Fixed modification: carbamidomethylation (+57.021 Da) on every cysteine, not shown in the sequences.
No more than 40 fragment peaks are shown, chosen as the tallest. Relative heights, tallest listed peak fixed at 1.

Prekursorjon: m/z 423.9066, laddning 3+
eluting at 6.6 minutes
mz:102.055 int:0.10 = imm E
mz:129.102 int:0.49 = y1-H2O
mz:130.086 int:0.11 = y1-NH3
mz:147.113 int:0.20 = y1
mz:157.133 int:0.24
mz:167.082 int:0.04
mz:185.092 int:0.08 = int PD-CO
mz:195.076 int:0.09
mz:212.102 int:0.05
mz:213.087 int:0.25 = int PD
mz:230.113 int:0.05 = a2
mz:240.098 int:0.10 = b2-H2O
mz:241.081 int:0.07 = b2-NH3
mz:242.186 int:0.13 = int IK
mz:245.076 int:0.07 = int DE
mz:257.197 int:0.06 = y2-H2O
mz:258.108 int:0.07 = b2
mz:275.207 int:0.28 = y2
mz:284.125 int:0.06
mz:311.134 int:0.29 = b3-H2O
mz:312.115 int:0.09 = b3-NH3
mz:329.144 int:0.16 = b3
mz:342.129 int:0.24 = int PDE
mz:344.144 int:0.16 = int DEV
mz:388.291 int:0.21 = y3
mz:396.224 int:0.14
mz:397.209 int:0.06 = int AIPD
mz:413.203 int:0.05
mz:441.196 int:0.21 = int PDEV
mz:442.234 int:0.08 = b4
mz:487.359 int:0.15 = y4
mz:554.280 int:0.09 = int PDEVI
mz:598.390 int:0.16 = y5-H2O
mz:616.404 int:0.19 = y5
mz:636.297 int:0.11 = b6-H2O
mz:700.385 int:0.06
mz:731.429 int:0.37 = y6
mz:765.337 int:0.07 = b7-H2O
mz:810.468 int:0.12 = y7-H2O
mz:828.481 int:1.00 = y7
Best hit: QEAIPDEVIKK
Probability: 0.99
Other contenders: -
Modifications: none | Chemical formula: C56H96N14O19 | Backbone bonds with an ion: 9 of 10 | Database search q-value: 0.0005 | Neutral mass: 1268.698 Da

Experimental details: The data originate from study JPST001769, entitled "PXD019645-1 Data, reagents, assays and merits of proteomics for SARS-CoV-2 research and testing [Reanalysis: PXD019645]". Proteins were proteolysed with trypsin. Acquired on Orbitrap Fusion Lumos.